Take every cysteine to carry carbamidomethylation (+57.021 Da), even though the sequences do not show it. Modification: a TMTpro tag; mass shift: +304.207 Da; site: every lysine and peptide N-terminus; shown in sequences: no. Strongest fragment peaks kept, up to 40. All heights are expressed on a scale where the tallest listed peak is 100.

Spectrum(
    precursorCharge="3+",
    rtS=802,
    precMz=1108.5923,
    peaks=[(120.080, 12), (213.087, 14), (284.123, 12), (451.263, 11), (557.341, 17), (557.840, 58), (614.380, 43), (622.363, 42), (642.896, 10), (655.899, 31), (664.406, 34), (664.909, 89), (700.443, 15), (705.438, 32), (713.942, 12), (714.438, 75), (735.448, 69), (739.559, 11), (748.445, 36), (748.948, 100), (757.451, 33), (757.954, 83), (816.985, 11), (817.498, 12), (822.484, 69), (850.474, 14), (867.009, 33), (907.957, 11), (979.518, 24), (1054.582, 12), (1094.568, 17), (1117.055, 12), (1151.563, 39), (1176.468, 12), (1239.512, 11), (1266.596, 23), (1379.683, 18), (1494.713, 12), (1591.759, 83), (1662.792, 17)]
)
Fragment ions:
622.36: y6
735.45: y7 +L
850.47: y8 +D
979.52: y9 +E
1151.56: y11 +GD
1266.60: y12 +D
1379.68: y13 +I
1494.71: y14 +D
1591.76: y15 +P
1662.79: y16 +A
557.84: b4^2
614.38: b5^2 +L
664.91: b6^2 +T
714.44: b7^2 +V
757.95: b8^2 +S
867.01: b10^2 +FA
451.26: y4-17
655.90: b6-18^2
705.44: b7-18^2
748.95: b8-18^2
822.48: b9-18^2
213.09: int PD
284.12: int APD
120.08: imm(F)
Best hit: KYVDLTVSFAPDIDGDEDLPGPPVR [confident]
Modifications: only the fixed ones | Molecular formula: C138[13C]14H237N31[15N]4O47 | Calculated mass: 3322.7582 Da | Error: -0.9 ppm | Protein match: Ubiquitin-like modifier-activating enzyme 6 (UBA6, A0AVT1) | Position in protein: 1020-1044 | Observed mass: 3322.755 Da | Residues whose order the peaks leave open: K1-D4, G15-D16, P20-R25

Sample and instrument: Sample species: Homo sapiens. Post-mortem spinal cord tissue from C9orf72 ALS patients treated with the antisense oligonucleotide BIIB078, untreated C9orf72 ALS cases and controls was profiled by global proteomics to assess target engagement and proteome changes. Samples were TMT-multiplexed in two batches, each fractionated offline by high-pH reversed-phase chromatography. Sample details: run type: fraction series; material: spinal cord tissue; extract: high-pH reversed-phase peptide fraction; fraction: 86. Proteolysis was carried out with trypsin. The peptide ions were fragmented by HCD; the mass spectrometer was Orbitrap Astral.